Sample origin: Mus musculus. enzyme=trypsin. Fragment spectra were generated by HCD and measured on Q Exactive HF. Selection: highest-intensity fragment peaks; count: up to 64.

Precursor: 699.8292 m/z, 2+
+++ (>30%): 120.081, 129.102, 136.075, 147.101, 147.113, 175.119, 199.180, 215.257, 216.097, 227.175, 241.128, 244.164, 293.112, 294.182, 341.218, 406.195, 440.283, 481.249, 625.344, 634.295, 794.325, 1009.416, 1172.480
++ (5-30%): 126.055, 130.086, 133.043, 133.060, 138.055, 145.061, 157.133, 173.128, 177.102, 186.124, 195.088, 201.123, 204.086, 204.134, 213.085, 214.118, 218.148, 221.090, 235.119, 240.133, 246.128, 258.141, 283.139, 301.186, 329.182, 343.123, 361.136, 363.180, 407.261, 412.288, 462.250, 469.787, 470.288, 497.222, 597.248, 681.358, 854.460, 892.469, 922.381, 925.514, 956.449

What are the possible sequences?
ILYSQC[Carbamidomethyl]GDVM[Carbamidomethyl]R (confidence 0.85); alternatively other (confidence 0.15)

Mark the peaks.
- 133.04: Imm-C(cam)
- 136.08: Imm-Y
- 175.12: y(1)
- 199.18: a(2)
- 227.18: b(2)
- 363.18: y(2)
- 462.25: y(3)
- 634.30: y(5)
- 794.33: y(6)
- 922.38: y(7)
- 1009.42: y(8)
- 1172.48: y(9)

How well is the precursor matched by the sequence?
Error +0.5 ppm vs. calculated m/z 699.8289.

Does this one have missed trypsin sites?
No site was missed.

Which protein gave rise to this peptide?
Myosin light polypeptide 6 (Myl6, Q60605), residues 27 to 37.